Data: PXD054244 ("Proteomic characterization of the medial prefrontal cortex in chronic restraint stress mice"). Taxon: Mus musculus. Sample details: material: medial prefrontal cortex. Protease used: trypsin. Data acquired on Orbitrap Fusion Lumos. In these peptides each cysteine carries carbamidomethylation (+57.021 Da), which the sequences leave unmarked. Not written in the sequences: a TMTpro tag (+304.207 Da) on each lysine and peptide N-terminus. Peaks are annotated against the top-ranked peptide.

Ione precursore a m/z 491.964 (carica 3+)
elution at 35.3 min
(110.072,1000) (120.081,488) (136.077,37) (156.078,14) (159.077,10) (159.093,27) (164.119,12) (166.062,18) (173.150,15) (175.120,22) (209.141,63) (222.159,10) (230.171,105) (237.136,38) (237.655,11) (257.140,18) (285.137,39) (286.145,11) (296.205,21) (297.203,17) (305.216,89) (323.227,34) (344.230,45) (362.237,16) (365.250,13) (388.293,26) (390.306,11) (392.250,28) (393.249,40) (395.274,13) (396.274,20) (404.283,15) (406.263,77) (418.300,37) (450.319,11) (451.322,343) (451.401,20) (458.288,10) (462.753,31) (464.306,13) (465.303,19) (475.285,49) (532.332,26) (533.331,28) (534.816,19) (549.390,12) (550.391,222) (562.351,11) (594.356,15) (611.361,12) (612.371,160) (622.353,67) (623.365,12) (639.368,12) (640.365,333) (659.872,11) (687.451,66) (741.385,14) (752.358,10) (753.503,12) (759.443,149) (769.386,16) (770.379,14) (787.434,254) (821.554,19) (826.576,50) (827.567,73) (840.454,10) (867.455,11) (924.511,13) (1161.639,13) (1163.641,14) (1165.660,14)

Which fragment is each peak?
- y1 +K, 451.322
- y2 +V, 550.391
- y3 +H, 687.451
- y3^2+, 344.230
- y6^2+ +SFF, 534.816
- b1 +T, 406.263
- b3 +SF, 640.365
- b4 +F, 787.434
- b5^2+ +H, 462.753
- b2-H2O, 475.285
- b3-H2O, 622.353
- a2, 465.303
- a3, 612.371
- a4, 759.443
- int(HV-CO), 209.141
- int(HV), 237.136
- int(FH-CO), 257.140
- int(FH), 285.137
- imm. H, 110.072
- imm. F, 120.081
- tag ion, 305.216

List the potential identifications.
{"TSFFHVK": 0.99}

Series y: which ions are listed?
y1, y2, y3 and y6.